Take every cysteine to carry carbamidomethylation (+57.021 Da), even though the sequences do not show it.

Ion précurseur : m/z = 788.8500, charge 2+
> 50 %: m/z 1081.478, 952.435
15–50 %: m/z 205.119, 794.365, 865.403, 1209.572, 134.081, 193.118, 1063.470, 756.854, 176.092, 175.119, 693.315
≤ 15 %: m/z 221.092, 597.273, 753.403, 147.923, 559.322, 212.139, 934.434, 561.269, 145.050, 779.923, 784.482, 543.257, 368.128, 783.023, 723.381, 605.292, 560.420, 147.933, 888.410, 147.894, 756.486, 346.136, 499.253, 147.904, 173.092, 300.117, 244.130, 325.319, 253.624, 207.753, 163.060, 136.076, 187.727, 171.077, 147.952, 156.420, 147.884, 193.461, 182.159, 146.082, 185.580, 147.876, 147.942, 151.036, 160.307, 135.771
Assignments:
* 136.08 = immonium Y
* 173.09 = int. AT
* 175.12 = y1+
* 221.09 = b2+
* 368.13 = b3+
* 561.27 = b5-CH4SO+
* 605.29 = y11++
* 693.32 = y6+
* 756.85 = precursor-CH4SO++
* 794.37 = y7+
* 865.40 = y8+
* 952.44 = y9+
* 1063.47 = y10-H2O+
* 1081.48 = y10+
* 1209.57 = y11+
Proposed sequence: YGM[+15.9949]KESATSEQSSR
Confidence: firm
Next best: nothing close
Modifications: oxidation on M3
Elemental formula: C62H101N19O27S
Precursor mass error: +1.2 ppm
Bond coverage: 8 of 13
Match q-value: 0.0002
From protein: F-ATPase gamma subunit (CELE_Y69A2AR.18, Q95XJ0)
Location: 242-255
Species: Caenorhabditis elegans
Measured neutral mass: 1575.685 Da
Peptide ends: one end was not made by the enzyme
Order not fixed by the main ion series: Y1-G2, S9-S13

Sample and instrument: The sample analysed here came from Caenorhabditis elegans. Sample conditions: strain: syp-4::ha(ie29); gfp::cosa-1(meIs8); genotype: HA-tagged SYP-4, GFP-tagged COSA-1; material: meiotic nuclei from germline; time: young adult (48 hours after L1); medium: peptone-enriched nematode growth medium with E. coli OP50; treatment: bait: anti-HA antibody (SYP-4::HA); extract: anti-HA immunoprecipitation, in-gel digestion. The peptides result from digestion with chymotrypsin.